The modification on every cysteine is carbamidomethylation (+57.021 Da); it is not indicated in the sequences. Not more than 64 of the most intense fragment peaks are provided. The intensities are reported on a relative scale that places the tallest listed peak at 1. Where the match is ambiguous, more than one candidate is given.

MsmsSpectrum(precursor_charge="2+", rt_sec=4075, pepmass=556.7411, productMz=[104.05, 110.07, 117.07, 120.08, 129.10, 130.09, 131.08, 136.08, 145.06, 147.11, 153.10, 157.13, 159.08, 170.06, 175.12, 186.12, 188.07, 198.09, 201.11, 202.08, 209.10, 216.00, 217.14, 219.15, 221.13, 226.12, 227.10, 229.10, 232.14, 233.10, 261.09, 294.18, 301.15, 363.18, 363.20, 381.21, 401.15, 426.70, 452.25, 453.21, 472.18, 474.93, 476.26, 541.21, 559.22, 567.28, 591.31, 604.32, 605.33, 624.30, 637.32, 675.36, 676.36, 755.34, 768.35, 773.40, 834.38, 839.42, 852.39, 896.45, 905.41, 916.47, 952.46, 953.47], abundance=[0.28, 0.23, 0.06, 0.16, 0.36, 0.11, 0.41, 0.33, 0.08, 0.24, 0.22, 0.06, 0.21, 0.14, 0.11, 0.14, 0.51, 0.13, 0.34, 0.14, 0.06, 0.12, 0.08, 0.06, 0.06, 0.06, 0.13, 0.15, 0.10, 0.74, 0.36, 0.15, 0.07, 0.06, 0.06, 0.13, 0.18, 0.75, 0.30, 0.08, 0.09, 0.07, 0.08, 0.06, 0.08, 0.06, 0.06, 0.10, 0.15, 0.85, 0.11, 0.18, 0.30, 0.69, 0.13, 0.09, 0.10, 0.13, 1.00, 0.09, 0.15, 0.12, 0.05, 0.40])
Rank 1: MEPMGDASFK
Certainty: 0.99
Other candidates: none in contention
Modifications: none
Calculated mass: 1111.4678 Da
Mass error: -0.2 ppm
Order not fixed by the main ion series: M1-E2
Matched peaks: y8 = 852.39, y6 = 624.30, y8++ = 426.70, a2 = 233.10, y7 = 755.34, y1-H2O = 129.10, b2 = 261.09, internal-PM-CO = 201.11, y4 = 452.25, Imm-M = 104.05, y1 = 147.11, internal-PMGD = 401.15, Imm-F = 120.08, internal-PM = 229.10, y2 = 294.18, internal-EP = 227.10, y3 = 381.21, y1-NH3 = 130.09, y8-H2O = 834.38, internal-PMGDA = 472.18, internal-PMGDAS = 559.22, y3-H2O = 363.20, y5 = 567.28
Probably co-isolated: SAGGYAQIMGR (2+, m/z 555.77): b2 = 159.08, y1 = 175.12, y2 = 232.14, y3 = 363.18, y4 = 476.26, y5 = 604.32, y6 = 675.36, y9 = 952.46

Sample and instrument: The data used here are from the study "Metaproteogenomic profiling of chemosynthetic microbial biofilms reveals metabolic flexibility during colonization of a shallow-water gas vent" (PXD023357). Sample conditions: organism: microbial mat metagenome (Epsilon- and Gammaproteobacteria); material: filamentous microbial biofilm; setting: shallow-water marine gas vent, about 3 m depth; extract: total protein, Laemmli buffer and urea, in-gel trypsin digest; method: label-free nanoLC-MS/MS, C18, Q Exactive HF, data-dependent acquisition. Enzyme used for proteolysis: trypsin.